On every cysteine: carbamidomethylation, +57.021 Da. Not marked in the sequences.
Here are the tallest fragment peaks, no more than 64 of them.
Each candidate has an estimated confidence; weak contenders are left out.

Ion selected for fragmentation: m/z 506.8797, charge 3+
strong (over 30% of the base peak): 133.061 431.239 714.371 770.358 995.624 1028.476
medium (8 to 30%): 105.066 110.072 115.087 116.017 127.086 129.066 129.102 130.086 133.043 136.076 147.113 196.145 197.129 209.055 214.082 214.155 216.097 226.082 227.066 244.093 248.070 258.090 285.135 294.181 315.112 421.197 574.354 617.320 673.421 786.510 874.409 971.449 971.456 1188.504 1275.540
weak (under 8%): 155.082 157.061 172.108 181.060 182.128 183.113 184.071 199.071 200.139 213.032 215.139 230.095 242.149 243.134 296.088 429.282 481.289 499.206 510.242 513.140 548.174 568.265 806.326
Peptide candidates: {"DQSCGPCPWHFK": 0.99}
Modifications: only the fixed ones
Calculated mass: 1517.6180 Da
Explained intensity: 55%
Bond coverage: 10 of 11
Observed mass: 1517.617 Da
Specificity: one end was not made by the enzyme
Matched peaks: 110.072 imm H; 127.086 internal GP-CO; 129.102 y(1)-H2O; 130.086 y(1)-NH3; 133.043 imm C(cam); 147.113 y(1); 155.082 internal GP; 216.097 a(2); 226.082 b(2)-H2O; 227.066 b(2)-NH3; 230.095 internal PC-CO; 244.093 b(2); 248.070 internal SC; 258.090 internal PC; 285.135 internal HF; 294.181 y(2); 315.112 internal CGP; 421.197 internal PWH; 431.239 y(3); 548.174 b(5); 568.265 internal PWHF; 617.320 y(4); 714.371 y(5); 874.409 y(6); 971.456 y(7); 1028.476 y(8); 1188.504 y(9); 1275.540 y(10)

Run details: Biological source: Nematostella vectensis. Protein digestion was performed with trypsin. Acquisition instrument: Q Exactive. The software merged each recognised isotope cluster into one peak at charge 1.